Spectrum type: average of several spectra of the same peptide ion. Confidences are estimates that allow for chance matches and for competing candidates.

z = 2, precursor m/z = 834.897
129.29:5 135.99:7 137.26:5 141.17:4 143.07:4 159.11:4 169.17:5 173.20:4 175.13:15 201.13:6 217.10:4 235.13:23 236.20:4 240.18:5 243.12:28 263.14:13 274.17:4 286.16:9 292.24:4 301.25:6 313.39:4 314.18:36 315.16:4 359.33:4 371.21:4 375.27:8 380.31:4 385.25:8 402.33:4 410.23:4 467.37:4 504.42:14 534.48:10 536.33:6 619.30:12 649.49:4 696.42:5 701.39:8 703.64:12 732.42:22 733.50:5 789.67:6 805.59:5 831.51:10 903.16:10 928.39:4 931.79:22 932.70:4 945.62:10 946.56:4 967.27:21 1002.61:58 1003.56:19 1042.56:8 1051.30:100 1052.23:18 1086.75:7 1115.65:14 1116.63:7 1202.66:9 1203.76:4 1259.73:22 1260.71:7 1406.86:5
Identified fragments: y1 at 175.13, y3 at 375.27, y4 at 504.42, y5 at 619.30, y6 at 732.42, y7 at 831.51, y8 at 945.62, y9 at 1002.61, y10 at 1115.65, y11 at 1202.66, y12 at 1259.73, y13 at 1406.86, b2 at 263.14, b3 at 410.23, b4 at 467.37, y2-H2O at 286.16, b5-H2O at 536.33, b6-H2O at 649.49, a2 at 235.13, a7 at 696.42, y6 13C at 733.50, y8 13C at 946.56, y9 13C at 1003.56, y10 13C at 1116.63, y11 13C at 1203.76, y12 13C at 1260.71
Best hit: DFFGSLGNVLDEAER (confidence 99%)
Mods: none
Chemical formula: C73H109N19O26
Cleavages seen: 12 of 14

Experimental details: Source organism: Zea mays. The peptide ions were fragmented by HCD. Low-resolution MS/MS; allow 0.5 m/z on fragment masses.